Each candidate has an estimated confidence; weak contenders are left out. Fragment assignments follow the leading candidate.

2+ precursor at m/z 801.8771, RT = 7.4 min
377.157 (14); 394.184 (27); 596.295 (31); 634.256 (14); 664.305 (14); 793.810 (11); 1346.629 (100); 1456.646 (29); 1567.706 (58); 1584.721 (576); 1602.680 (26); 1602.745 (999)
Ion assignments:
y5 596.295
y11 1346.629
b3 +QQH 394.184
b12 1456.646
b3-NH3 377.157
b5-NH3 634.256
prec 1602.745
Likeliest peptide: QQHQEIQDSAYQK
Confidence: good, 90%
Molecular formula: C67H103N21O25
Monoisotopic mass: 1601.7434 Da
Explained intensity: 64%
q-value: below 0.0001
Protein match: Chromosome partition protein Smc (Amuc_0706, B2UQ08)
Location: 83-95
Order taken from the database: Q4-D8, S9-Q12

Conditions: The sample was taken from Akkermansia muciniphila ATCC BAA-835. Sample details: strain: ATCC BAA-835; treatment: monoculture; medium: BHI base medium; material: cell pellet; time: 24 h. Protein cleavage by trypsin. Spectra from timsTOF Pro.